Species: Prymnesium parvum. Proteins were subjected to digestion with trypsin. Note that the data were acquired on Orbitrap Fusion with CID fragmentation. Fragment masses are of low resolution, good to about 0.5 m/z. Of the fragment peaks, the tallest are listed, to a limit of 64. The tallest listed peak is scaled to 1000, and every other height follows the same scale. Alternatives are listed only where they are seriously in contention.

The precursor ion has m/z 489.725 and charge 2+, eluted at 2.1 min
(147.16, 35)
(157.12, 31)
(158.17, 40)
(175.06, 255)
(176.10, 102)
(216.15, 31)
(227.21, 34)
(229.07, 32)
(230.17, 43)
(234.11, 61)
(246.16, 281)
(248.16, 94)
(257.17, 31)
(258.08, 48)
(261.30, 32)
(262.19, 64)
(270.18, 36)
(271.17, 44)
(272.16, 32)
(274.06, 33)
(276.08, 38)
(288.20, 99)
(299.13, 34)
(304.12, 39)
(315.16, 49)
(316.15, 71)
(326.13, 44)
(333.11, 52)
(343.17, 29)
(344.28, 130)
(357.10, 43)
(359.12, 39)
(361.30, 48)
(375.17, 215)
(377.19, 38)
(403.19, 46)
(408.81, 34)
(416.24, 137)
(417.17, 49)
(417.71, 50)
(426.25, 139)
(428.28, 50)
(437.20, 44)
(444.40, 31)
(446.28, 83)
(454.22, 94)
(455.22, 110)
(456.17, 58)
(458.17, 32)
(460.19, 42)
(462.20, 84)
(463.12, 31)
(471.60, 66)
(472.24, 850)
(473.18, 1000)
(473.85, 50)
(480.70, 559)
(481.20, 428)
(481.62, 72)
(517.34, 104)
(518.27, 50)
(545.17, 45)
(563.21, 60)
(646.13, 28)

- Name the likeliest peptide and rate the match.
  1. SGTSETPGSR (very high, 99%)

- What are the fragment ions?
  prec-18(2+)	480.70
b3	246.16
y1	175.06
y4	416.24
y5	517.34
b5	462.20
y9(2+)	446.28
y2	262.19
b6	563.21
b4	333.11
b4-18	315.16
y4 M+1	417.17
b5 M+1	463.12
y1-18	157.12

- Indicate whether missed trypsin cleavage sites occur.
  No.